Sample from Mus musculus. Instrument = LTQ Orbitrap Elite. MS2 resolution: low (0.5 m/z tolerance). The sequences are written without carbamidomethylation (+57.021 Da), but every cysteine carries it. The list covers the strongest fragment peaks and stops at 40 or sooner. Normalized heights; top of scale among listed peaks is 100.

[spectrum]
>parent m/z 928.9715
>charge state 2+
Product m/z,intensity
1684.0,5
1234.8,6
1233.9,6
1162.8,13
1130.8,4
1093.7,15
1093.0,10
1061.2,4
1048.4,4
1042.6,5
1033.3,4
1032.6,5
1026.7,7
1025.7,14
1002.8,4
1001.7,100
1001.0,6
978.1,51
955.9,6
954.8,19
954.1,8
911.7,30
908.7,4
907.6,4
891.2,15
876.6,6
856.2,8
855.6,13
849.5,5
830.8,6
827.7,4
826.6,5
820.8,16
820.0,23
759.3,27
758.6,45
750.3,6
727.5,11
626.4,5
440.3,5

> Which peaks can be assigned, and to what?
y3 +HKR = 440.3 | y4 +W = 626.4 | y5 +T = 727.5 | y6 +V = 826.6 | y7 +Q = 954.8 | y8 +A = 1025.7 | y9 +H = 1162.8 | y10 +A = 1233.9 | y13(2+) +PGQ = 758.6 | b11 = 1130.8 | y7 M+1 = 955.9 | y8 M+1 = 1026.7

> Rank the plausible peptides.
(-17.03)-CVVPGQAHAQVTWHKR
How sure: near certain

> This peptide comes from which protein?
Basement membrane-specific heparan sulfate proteoglycan core protein (Hspg2, Q05793), residues 2170 to 2185.